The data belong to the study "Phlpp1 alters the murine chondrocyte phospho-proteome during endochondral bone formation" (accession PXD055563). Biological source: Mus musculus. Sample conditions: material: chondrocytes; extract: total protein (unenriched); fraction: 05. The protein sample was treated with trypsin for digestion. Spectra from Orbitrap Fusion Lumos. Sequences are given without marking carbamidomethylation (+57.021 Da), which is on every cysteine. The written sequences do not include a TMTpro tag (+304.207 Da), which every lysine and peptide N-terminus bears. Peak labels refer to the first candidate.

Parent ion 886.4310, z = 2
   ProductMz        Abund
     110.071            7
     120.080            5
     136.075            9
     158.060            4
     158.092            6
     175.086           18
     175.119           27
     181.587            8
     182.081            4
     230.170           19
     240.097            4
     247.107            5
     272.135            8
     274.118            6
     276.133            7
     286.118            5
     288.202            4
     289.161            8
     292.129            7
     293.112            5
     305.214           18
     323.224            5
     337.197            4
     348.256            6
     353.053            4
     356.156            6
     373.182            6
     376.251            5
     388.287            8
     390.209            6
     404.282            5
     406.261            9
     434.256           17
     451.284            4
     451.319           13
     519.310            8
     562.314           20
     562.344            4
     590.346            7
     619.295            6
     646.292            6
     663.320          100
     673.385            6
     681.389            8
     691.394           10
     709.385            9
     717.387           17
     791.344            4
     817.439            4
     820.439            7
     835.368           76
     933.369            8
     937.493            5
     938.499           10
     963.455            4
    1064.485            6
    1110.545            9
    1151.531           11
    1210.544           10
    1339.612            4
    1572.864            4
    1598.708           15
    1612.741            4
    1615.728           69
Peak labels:
  175.119 y1 +R
  289.161 y2 +N
  390.209 y3 +T
  663.320 y5 +AW(+15.99)
  835.368 y7 +GD
  1210.544 y10 +FLD
  434.256 b1 +E
  562.314 b2 +Q
  709.385 b3 +F
  937.493 b5 +LD
  158.092 y1-NH3
  272.135 y2-NH3
  373.182 y3-NH3
  646.292 y5-NH3
  933.369 y8-NH3
  406.261 a1
  681.389 a3
  274.118 AW(+15.99) internal
  276.133 QF internal
  120.080 immonium F
  305.214 whole tag
Call: EQFLDGDAW(+15.99)TNR (confidence 0.75)
Observed mass: 1770.847 Da